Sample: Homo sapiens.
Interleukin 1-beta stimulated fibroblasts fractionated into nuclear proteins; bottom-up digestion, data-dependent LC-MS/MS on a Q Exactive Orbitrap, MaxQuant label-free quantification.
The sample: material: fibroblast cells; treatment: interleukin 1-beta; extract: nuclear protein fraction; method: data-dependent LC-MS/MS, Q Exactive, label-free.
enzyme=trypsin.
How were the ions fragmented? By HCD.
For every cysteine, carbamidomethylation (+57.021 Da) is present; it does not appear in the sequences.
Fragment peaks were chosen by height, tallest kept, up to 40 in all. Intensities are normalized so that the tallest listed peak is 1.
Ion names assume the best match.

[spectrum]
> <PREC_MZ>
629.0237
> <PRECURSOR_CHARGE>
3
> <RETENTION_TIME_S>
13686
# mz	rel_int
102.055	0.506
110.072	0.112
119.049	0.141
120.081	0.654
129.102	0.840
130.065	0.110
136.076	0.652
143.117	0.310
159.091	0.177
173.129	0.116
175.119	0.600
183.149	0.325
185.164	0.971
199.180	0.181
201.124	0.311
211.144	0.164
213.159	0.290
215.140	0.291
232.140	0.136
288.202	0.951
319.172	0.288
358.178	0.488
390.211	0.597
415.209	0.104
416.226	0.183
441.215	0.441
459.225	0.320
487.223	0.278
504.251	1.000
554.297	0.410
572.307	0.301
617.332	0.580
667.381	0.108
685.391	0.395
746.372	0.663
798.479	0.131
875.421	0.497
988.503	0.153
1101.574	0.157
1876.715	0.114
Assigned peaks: y1 +R 175.12, y2 +G 232.14, y3 +S 319.17, y4 +A 390.21, y5 +N 504.25, y6 +L 617.33, y7 +E 746.37, y8 +E 875.42, y9 +L 988.50, b2 +LV 213.16, y5-17 487.22, a2 185.16, int. PI-28 183.15, int. PI 211.14, int. TI 215.14, int. PIM(ox) 358.18, int. PIM(ox)T 459.23, int. PIM(ox)TI 572.31, int. PIM(ox)TIL 685.39, E immonium 102.06
Rank 1: LVPIM(ox)TILLEELNASGR
Certainty: near certain
PTMs: oxidation on M5
Chemical formula: C83H145N21O26S
Measured neutral mass: 1884.049 Da
Order not shown by the fragments: L1-V2, P3-L8